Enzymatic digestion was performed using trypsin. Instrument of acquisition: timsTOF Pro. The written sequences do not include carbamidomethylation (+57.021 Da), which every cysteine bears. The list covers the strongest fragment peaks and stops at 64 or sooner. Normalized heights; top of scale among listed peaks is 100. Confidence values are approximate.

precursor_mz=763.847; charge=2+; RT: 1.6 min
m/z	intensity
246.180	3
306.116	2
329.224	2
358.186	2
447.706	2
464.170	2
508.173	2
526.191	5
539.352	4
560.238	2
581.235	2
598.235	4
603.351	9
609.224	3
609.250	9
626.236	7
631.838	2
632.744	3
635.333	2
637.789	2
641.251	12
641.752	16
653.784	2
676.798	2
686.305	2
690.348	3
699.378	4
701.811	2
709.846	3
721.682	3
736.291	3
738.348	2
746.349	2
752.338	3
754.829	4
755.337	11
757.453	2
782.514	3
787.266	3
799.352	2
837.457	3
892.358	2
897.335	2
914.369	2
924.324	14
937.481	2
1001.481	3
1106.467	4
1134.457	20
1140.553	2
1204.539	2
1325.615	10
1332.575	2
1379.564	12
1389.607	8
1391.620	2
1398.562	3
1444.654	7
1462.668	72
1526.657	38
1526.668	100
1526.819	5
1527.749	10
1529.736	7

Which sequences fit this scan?
HGESDTHCPLM(ox)VK, 0.90

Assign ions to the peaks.
y2 246.180, b3-18 306.116, b5-18 508.173, b5 526.191, y5-64 539.352, y5 603.351, b6-18 609.224, b11^2 641.251, b11^2 M+1 641.752, y12-18^2 686.305, y6-64 699.378, y6-17 746.349, p-18^2 754.829, b8 924.324, y8 1001.481, a10 1106.467, b10 1134.457, y12-64 1325.615, y11 1332.575, y12 1389.607, p 1526.668

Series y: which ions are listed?
y2, y5, y8, y11 and y12.

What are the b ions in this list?
b5, b8, b10 and b11.